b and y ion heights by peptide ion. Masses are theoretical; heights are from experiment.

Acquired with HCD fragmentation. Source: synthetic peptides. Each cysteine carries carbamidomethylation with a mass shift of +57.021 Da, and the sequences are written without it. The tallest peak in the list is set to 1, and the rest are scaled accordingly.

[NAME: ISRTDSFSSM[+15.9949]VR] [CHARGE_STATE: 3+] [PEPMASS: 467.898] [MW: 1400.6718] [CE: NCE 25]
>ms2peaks
175.119,0.040 "y1"
201.123,0.050 "b2"
254.631,0.060 "y4(2+)"
274.187,0.080 "y2"
287.153,0.020 "b5(2+)"
298.147,0.120 "y5(2+)"
330.669,0.050 "b6(2+)"
357.224,0.030 "b3"
371.681,0.070 "y6(2+)"
404.203,0.040 "b7(2+)"
421.223,0.120 "y3"
447.719,0.060 "b8(2+)"
508.255,0.460 "y4"
573.299,0.120 "b5"
595.287,1.000 "y5"
601.285,0.050 "y10(2+)"
644.801,0.580 "y11(2+)"
660.331,0.550 "b6"
742.355,0.070 "y6"
807.400,0.220 "b7"
829.387,0.010 "y7"
894.432,0.040 "b8"

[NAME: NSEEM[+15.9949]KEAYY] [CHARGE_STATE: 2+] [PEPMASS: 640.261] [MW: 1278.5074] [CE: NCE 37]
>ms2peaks
182.081,1.000 "y1"
202.082,0.380 "b2"
331.125,0.210 "b3"
345.145,0.320 "y2"
416.182,0.020 "y3"
460.167,0.160 "b4"
545.224,0.030 "y4"
607.203,0.080 "b5"
673.319,0.120 "y5"
735.298,0.060 "b6"
820.355,0.040 "y6"
864.340,0.160 "b7"
935.378,0.140 "b8"

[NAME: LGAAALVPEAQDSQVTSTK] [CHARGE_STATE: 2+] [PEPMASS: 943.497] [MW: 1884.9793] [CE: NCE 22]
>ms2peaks
313.187,0.010 "b4"
335.193,0.010 "y3"
384.224,0.080 "b5"
436.240,0.020 "y4"
497.308,0.160 "b6"
596.377,0.570 "b7"
645.812,0.020 "y12(2+)"
787.407,0.010 "y15(2+)"
993.485,0.020 "y9"
1064.522,0.020 "y10"
1290.617,1.000 "y12"
1389.686,0.130 "y13"
1502.770,0.040 "y14"

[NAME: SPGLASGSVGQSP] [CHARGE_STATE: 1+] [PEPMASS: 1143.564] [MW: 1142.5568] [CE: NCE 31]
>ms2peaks
116.071,0.070 "y1"
185.092,0.150 "b2"
203.103,0.170 "y2"
242.114,0.380 "b3"
331.161,0.140 "y3"
355.198,0.370 "b4"
388.183,0.100 "y4"
426.235,1.000 "b5"
487.251,0.080 "y5"
513.267,0.350 "b6"
570.288,0.460 "b7"
657.320,0.580 "b8"
756.389,0.530 "b9"
813.410,0.220 "b10"
941.469,0.430 "b11"
1028.501,0.400 "b12"
1056.532,0.120 "y12"

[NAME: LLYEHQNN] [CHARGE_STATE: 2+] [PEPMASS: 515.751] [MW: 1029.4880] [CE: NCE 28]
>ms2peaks
133.061,0.100 "y1"
227.175,0.330 "b2"
375.162,0.050 "y3"
402.667,0.020 "y6(2+)"
459.209,0.040 "y7(2+)"
512.221,0.200 "y4"
641.264,0.100 "y5"
784.399,0.030 "b6"
804.327,1.000 "y6"
898.442,0.050 "b7"
917.411,0.250 "y7"

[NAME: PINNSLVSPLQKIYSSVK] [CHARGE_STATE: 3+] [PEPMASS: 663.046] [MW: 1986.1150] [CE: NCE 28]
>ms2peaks
147.113,0.110 "y1"
211.144,0.310 "b2"
246.181,0.030 "y2"
325.187,0.150 "b3"
333.213,0.030 "y3"
412.747,0.030 "y7(2+)"
420.245,0.050 "y4"
439.230,0.060 "b4"
476.777,0.030 "y8(2+)"
526.262,0.070 "b5"
581.845,0.250 "y10(2+)"
583.309,0.090 "y5"
625.361,0.270 "y11(2+)"
639.346,0.090 "b6"
674.895,0.210 "y12(2+)"
696.393,0.140 "y6"
702.914,0.030 "b13(2+)"
731.437,0.140 "y13(2+)"
738.414,0.080 "b7"
774.953,0.180 "y14(2+)"
824.488,0.160 "y7"
825.446,0.120 "b8"
831.975,0.200 "y15(2+)"
871.478,0.010 "b16(2+)"
888.996,1.000 "y16(2+)"
945.538,0.170 "y17(2+)"
1035.583,0.050 "b10"
1065.630,0.030 "y9"
1162.683,0.120 "y10"
1249.715,0.120 "y11"
1348.783,0.030 "y12"

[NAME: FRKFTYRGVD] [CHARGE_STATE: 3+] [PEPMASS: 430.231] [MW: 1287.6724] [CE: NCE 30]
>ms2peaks
134.045,0.840 "y1"
216.640,0.040 "b3(2+)"
290.135,0.030 "y3"
290.174,0.390 "b4(2+)"
304.177,0.180 "b2"
340.698,0.090 "b5(2+)"
355.677,0.030 "y6(2+)"
429.211,0.050 "y7(2+)"
432.272,0.560 "b3"
446.236,0.270 "y4"
493.259,0.040 "y8(2+)"
500.280,0.130 "b7(2+)"
528.791,0.550 "b8(2+)"
571.309,0.160 "y9(2+)"
578.325,0.540 "b9(2+)"
579.340,0.190 "b4"
609.299,1.000 "y5"
680.388,0.030 "b5"
710.347,0.790 "y6"
857.415,0.080 "y7"

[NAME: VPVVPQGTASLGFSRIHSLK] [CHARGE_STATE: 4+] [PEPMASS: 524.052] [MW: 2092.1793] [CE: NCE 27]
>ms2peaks
147.113,0.053 "y1"
197.128,0.158 "b2"
260.197,0.021 "y2"
296.197,0.211 "b3"
347.229,0.042 "y3"
386.565,0.032 "y10(3+)"
395.265,0.274 "b4"
415.575,0.042 "y11(3+)"
420.756,0.011 "y7(2+)"
439.254,0.042 "y12(3+)"
472.937,0.032 "y13(3+)"
484.288,0.021 "y4"
492.318,0.053 "b5"
494.290,0.053 "y8(2+)"
522.801,0.716 "y9(2+)"
566.981,0.189 "y16(3+)"
579.343,0.305 "y10(2+)"
600.004,0.021 "y17(3+)"
620.377,0.095 "b6"
622.859,1.000 "y11(2+)"
658.378,0.863 "y12(2+)"
665.378,0.042 "y19(3+)"
677.398,0.116 "b7"
708.902,0.211 "y13(2+)"
737.412,0.716 "y14(2+)"
778.446,0.063 "b8"
801.442,0.042 "y15(2+)"
849.483,0.032 "b9"
849.968,0.084 "y16(2+)"
899.502,0.021 "y17(2+)"
936.515,0.032 "b10"
1044.595,0.032 "y9"

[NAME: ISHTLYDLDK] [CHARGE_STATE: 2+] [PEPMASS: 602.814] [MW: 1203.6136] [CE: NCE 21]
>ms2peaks
147.113,0.070 "y1"
201.123,0.040 "b2"
262.140,0.050 "y2"
338.182,0.120 "b3"
375.224,0.110 "y3"
439.230,0.070 "b4"
490.251,0.020 "y4"
502.756,1.000 "y8(2+)"
546.272,0.490 "y9(2+)"
552.314,0.070 "b5"
653.314,0.100 "y5"
715.377,0.030 "b6"
766.398,0.110 "y6"
830.404,0.070 "b7"
867.446,0.230 "y7"
943.488,0.030 "b8"
1004.505,0.080 "y8"
1058.515,0.060 "b9"
1091.537,0.020 "y9"

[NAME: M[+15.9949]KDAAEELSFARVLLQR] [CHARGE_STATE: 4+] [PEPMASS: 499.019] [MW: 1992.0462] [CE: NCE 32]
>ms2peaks
175.119,0.080 "y1"
267.123,0.010 "b5(2+)"
276.138,0.020 "b2"
303.178,0.020 "y2"
331.644,0.030 "b6(2+)"
391.165,0.020 "b3"
392.761,0.010 "y6(2+)"
396.166,0.030 "b7(2+)"
416.262,0.050 "y3"
428.280,0.110 "y7(2+)"
462.202,0.050 "b4"
501.814,0.220 "y8(2+)"
529.346,0.020 "y4"
533.239,0.100 "b5"
545.330,1.000 "y9(2+)"
601.872,0.400 "y10(2+)"
628.414,0.030 "y5"
662.281,0.070 "b6"
666.393,0.260 "y11(2+)"
730.915,0.080 "y12(2+)"
791.324,0.130 "b7"

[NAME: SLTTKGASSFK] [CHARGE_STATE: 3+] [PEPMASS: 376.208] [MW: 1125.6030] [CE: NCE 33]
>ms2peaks
147.113,0.570 "y1"
201.123,0.200 "b2"
294.181,0.160 "y2"
362.703,0.210 "y7(2+)"
381.213,0.150 "y3"
413.227,0.160 "y8(2+)"
463.751,0.140 "y9(2+)"
468.245,0.210 "y4"
539.282,0.120 "y5"
596.304,1.000 "y6"
724.399,0.400 "y7"
825.446,0.080 "y8"

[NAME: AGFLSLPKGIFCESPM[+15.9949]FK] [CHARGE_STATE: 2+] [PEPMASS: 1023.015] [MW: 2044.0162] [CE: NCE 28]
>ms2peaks
147.113,0.100 "y1"
276.134,0.250 "b3"
476.250,0.290 "b5"
538.269,0.280 "y4"
589.334,0.140 "b6"
625.301,0.140 "y5"
680.325,0.120 "y11(2+)"
728.852,0.390 "y12(2+)"
754.344,0.130 "y6"
785.394,0.100 "y13(2+)"
828.910,0.150 "y14(2+)"
876.428,0.080 "b16(2+)"
885.452,0.100 "y15(2+)"
1061.443,0.100 "y8"
1231.549,0.140 "y10"
1420.729,0.110 "b13"
1456.696,1.000 "y12"
1507.761,0.120 "b14"

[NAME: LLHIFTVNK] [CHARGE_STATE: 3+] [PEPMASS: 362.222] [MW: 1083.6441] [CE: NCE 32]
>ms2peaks
147.113,0.240 "y1"
227.175,0.010 "b2"
261.156,0.840 "y2"
360.224,0.250 "y3"
364.234,1.000 "b3"
429.745,0.270 "y7(2+)"
461.272,0.260 "y4"
477.318,0.080 "b4"
486.287,0.030 "y8(2+)"
608.340,0.230 "y5"
624.387,0.030 "b5"
721.424,0.230 "y6"

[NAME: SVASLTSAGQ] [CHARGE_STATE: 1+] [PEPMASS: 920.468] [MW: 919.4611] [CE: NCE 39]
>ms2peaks
147.076,0.290 "y1"
187.108,1.000 "b2"
204.098,0.400 "y2"
258.145,0.480 "b3"
275.135,0.120 "y3"
345.177,0.250 "b4"
362.167,0.040 "y4"
458.261,0.020 "b5"
463.215,0.030 "y5"